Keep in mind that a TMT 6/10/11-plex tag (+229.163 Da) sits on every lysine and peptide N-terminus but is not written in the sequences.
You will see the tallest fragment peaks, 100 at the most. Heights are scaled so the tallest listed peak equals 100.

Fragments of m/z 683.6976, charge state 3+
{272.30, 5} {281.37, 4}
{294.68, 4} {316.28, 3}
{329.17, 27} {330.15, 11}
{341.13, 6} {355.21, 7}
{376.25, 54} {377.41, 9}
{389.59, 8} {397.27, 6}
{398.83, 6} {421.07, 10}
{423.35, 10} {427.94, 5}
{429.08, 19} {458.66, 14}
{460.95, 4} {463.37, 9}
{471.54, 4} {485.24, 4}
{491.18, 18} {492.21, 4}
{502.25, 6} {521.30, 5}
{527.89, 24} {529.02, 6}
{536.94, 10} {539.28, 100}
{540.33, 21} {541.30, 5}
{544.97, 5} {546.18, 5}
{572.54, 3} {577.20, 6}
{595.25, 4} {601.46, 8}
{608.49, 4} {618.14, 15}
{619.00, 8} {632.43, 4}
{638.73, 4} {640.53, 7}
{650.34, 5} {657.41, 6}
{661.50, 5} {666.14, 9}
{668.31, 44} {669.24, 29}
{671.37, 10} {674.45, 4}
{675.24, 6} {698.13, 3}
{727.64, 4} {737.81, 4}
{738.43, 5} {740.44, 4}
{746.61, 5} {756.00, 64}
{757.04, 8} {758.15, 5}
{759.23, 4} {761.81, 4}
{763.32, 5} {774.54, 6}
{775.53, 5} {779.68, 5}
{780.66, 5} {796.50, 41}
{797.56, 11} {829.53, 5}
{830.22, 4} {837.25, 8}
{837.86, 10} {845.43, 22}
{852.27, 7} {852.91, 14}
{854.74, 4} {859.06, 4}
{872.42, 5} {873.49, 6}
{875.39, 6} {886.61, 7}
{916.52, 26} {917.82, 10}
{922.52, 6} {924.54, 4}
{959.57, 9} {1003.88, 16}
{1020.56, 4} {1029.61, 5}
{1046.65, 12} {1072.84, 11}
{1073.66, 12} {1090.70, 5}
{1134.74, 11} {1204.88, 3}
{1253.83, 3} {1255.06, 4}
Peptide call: NFPSVAASSYQEYK
Confidence: 0.99
Formula: C88[13C]8H143N19[15N]2O28 | Precursor mass error: +4.3 ppm | Explained intensity: 48% | Backbone bonds with an ion: 10 of 13 | Neutral mass: 2048.071 Da
Assigned peaks:
539.28 y2+
756.00 b12++
376.25 y1+
668.31 y3+
796.50 y4+
916.52 b7+
845.43 b6+
540.33 y2+ isotope
491.18 b2+
458.66 b7++
1046.65 y6+
797.56 y4+ isotope
536.94 b9-H2O++
423.35 b6++
837.86 b13++
377.41 y1+ isotope
959.57 y5+
774.54 b5+
502.25 b8++
521.30 y2-H2O+
650.34 y3-H2O+
492.21 b2+ isotope
316.28 a1+

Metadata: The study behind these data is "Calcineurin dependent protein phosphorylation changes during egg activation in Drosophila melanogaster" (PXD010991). Biological source: Drosophila melanogaster. Sample details: material: mature oocytes and activated unfertilized eggs (mixed in TMT set); extract: global proteome (high-pH reversed-phase fractions combined); mixed conditions: control and calcineurin-perturbed germline, oocyte and activated egg. Enzymatic digestion was performed using trypsin. Spectrometer: Orbitrap Fusion. MS2 resolution: low (0.5 m/z tolerance).